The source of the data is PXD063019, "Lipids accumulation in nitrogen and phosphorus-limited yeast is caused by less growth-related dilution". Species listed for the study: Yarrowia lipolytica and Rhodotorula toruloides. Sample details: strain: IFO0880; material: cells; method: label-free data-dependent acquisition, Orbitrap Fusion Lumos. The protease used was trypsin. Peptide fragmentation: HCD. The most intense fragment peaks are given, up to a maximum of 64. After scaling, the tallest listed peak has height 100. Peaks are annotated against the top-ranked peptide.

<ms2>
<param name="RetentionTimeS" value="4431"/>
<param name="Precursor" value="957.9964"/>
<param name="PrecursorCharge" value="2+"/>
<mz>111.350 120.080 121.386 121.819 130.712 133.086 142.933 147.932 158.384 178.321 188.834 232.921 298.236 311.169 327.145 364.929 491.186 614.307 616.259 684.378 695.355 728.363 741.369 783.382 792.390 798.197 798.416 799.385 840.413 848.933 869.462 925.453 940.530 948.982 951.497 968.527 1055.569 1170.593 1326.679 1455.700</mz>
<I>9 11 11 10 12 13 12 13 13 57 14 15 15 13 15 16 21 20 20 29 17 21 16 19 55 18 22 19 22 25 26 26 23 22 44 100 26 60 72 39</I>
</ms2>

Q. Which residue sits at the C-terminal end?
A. Leucine or isoleucine, i.e. L/I.

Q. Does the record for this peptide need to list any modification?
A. No.

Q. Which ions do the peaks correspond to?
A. 614.307 b12^2, 684.378 b6, 728.363 b14^2, 783.382 b15-18^2, 792.390 b15^2, 798.416 b7, 840.413 b16-17^2, 848.933 b16^2, 869.462 b8, 940.530 a9, 948.982 p-18^2, 951.497 b9-17, 968.527 b9, 1055.569 b10, 1170.593 b11, 1326.679 b13, 1455.700 b14

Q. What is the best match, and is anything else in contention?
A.
1. QRTNALNAVSDGVEQLSL (very strong, 99%)